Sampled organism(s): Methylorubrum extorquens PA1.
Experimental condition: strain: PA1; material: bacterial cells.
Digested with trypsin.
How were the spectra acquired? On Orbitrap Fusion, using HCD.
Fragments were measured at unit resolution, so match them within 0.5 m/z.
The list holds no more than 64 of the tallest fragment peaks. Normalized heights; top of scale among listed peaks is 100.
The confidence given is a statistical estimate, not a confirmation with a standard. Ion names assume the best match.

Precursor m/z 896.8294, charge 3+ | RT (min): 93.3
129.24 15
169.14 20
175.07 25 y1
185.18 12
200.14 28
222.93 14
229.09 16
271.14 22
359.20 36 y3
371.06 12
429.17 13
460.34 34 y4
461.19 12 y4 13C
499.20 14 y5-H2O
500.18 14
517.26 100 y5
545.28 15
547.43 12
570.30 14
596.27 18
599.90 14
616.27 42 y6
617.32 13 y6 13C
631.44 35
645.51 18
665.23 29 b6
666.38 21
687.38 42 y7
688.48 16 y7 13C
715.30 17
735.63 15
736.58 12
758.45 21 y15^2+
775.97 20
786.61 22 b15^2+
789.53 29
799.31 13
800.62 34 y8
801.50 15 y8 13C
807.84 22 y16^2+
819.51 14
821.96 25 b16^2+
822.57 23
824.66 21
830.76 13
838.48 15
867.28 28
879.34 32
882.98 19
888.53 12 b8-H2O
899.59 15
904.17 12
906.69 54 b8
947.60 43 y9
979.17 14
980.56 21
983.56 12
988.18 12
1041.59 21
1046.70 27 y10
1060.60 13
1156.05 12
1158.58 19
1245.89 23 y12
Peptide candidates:
  LTFSTDLKPAVAQAQAVFIAVGTPSR [very strong]
PTMs: none
Chemical formula: C122H198N32O36
Theoretical neutral mass: 2687.4647 Da
Error: +0.6 ppm
Matched intensity: 47%
Bond coverage: 15 of 25
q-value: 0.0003
Neutral mass: 2687.466 Da
Order not fixed by the main ion series: L1-D6, L7-K8, P9-A10, A12-A14, P24-S25